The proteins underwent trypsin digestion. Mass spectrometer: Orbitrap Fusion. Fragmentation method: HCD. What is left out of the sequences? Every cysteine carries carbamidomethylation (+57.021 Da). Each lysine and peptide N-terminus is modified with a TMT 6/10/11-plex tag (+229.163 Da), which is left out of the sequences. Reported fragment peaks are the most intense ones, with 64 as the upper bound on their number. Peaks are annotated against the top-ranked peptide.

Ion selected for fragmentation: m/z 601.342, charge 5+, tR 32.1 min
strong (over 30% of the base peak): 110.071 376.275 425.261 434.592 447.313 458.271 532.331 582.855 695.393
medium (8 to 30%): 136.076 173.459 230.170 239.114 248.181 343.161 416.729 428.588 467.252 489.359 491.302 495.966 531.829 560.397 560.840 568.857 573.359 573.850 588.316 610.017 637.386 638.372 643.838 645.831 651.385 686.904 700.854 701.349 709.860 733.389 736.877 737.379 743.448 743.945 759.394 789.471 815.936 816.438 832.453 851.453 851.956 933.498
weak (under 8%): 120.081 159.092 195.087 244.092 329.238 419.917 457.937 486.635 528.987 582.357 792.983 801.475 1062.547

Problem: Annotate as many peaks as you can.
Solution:
mz,ion
376.28,y1
491.30,y2
638.37,y3
695.39,y4
832.45,y5
416.73,y5++
933.50,y6
467.25,y6++
1062.55,y7
588.32,y8++
645.83,y9++
709.86,y10++
759.39,y11++
815.94,y12++
851.45,y13++
532.33,b5++
582.86,b6++
651.39,b7++
434.59,b7+++
686.90,b8++
458.27,b8+++
743.45,b9++
495.97,b9+++
792.98,b10++
528.99,b10+++
610.02,b12+++
700.85,y10-H2O++
701.35,y10-NH3++
573.85,b6-H2O++
195.09,internal HG
239.11,internal TH
244.09,internal QD
343.16,internal VQD
110.07,immonium H
120.08,immonium F
230.17,tag ion
743.95,b9++ iso1
816.44,y12++ iso1
851.96,y13++ iso1

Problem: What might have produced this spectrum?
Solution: KLTFDTHALVQDLETHGFDK
P(correct): 90%